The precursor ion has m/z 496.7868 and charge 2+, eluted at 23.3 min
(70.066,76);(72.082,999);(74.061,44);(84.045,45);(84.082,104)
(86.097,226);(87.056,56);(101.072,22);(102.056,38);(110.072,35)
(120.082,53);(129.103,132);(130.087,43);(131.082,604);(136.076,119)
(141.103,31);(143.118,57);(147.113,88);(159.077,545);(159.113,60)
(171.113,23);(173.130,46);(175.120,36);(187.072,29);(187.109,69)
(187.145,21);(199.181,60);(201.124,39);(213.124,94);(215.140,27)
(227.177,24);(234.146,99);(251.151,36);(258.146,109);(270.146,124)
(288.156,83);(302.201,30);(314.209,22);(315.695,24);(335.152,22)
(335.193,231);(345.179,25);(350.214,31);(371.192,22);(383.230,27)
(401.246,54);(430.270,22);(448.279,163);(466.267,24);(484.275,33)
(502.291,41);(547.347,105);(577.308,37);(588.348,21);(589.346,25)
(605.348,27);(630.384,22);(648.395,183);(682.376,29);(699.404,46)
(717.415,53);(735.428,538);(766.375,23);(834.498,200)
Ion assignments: 147.113 y1, 234.146 y2, 335.193 y3, 448.279 y4, 547.347 y5, 648.395 y6, 735.428 y7, 834.498 y8, 159.077 b2, 258.146 b3, 345.179 b4, 129.103 y1-H2O, 130.087 y1-NH3, 430.270 y4-H2O, 630.384 y6-H2O, 315.695 y6-H2O^2, 717.415 y7-H2O, 131.082 a2, 143.118 int(AV-CO), 159.113 int(VS-CO), 171.113 int(AV), 173.130 int(TV-CO), 187.109 int(VS), 187.145 int(LT-CO), 201.124 int(TV), 215.140 int(LT), 270.146 int(VST-H2O), 288.156 int(VST), 314.209 int(TVL), 72.082 immonium V, 74.061 immonium T, 84.082 immonium K-NH3, 86.097 immonium L/I
Best hit: SAVSTVLTSK
Match probability: 99%
Runners-up: none found
Calculated mass: 991.5550 Da
Matched intensity: 80%
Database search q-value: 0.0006
Observed mass: 991.559 Da
Termini: one end was not made by the enzyme
Residues the ladder does not order: S1-A2

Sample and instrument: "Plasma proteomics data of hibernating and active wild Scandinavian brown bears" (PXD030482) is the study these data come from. Sample organism: Ursus arctos arctos. Recorded for this sample: material: blood plasma (EDTA); extract: 50K MWCO filter permeate. Proteolytic enzyme: trypsin. Run on Q Exactive HF, fragmented with HCD.